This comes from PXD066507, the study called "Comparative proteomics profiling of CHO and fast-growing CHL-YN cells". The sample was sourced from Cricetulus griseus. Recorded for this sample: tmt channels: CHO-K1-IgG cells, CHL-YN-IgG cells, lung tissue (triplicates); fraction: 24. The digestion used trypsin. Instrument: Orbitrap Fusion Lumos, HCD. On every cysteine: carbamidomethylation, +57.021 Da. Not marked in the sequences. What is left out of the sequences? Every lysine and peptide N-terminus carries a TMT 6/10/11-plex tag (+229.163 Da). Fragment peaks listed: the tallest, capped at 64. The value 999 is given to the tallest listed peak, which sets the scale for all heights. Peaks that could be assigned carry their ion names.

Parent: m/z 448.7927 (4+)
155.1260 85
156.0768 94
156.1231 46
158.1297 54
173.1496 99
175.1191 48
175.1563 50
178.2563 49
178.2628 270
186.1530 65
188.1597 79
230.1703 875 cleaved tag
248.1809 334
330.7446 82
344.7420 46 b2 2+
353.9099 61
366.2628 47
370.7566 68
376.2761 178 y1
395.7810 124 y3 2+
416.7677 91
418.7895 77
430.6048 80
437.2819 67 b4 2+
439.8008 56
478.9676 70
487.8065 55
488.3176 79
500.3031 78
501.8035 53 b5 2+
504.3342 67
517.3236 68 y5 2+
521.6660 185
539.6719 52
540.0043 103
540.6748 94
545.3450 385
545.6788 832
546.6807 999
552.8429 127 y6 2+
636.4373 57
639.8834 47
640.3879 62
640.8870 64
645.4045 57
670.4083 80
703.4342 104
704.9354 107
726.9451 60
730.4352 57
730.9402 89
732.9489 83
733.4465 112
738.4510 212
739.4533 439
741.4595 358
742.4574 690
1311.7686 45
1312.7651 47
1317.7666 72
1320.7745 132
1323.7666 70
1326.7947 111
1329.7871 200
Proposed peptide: TKANEGKK
Confidence: 90%
Alternatives: none
PTMs: only the fixed ones
Theoretical neutral mass: 1791.1390 Da
Error: +1.5 ppm
Share of listed intensity explained: 16%
Neutral mass: 1791.142 Da
Stretches of unproven order: T1-K2, G6-K7